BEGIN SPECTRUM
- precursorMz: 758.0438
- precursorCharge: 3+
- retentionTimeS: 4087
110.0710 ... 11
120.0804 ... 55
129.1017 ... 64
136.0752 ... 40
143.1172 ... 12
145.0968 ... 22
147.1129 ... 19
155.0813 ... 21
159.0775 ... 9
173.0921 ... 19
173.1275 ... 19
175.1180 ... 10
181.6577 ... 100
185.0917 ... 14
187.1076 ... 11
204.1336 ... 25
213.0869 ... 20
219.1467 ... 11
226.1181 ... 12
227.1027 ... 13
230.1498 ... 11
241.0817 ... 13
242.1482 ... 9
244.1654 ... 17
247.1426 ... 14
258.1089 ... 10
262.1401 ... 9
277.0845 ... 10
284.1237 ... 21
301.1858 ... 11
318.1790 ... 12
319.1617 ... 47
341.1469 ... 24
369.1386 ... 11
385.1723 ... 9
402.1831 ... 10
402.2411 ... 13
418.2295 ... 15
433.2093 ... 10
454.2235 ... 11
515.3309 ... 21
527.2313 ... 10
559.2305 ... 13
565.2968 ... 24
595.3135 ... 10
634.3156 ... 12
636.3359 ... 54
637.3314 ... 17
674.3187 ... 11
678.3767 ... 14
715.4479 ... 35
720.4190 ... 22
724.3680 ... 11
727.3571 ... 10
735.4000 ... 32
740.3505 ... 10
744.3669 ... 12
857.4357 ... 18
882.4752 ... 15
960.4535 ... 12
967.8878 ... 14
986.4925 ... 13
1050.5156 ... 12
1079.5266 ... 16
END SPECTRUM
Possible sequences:
- ATEEQLKTVM[Oxidation]ENFVAFVD[Carbamidomethyl]K	moderate, 70%
- anything else	very weak, 30%
Peak identities: 147.11: y1 | 319.16: y2 | 418.23: y3 | 565.30: y4 | 636.34: y5 | 735.40: y6 | 882.48: y7 | 1050.52: y17²⁺ | 173.09: b2 | 559.23: b5 | 129.10: y1-H2O | 155.08: b2-H2O | 284.12: b3-H2O | 145.10: a2 | 318.18: int. FVA | 120.08: imm. F

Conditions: The origin of the sample is Mus musculus. Sample details: material: keratinocytes; genotype: Cre-inducible TurboID-MAP3K1 transgenic. Proteolysis was carried out with trypsin. MS/MS on Orbitrap Eclipse, fragmentation by HCD.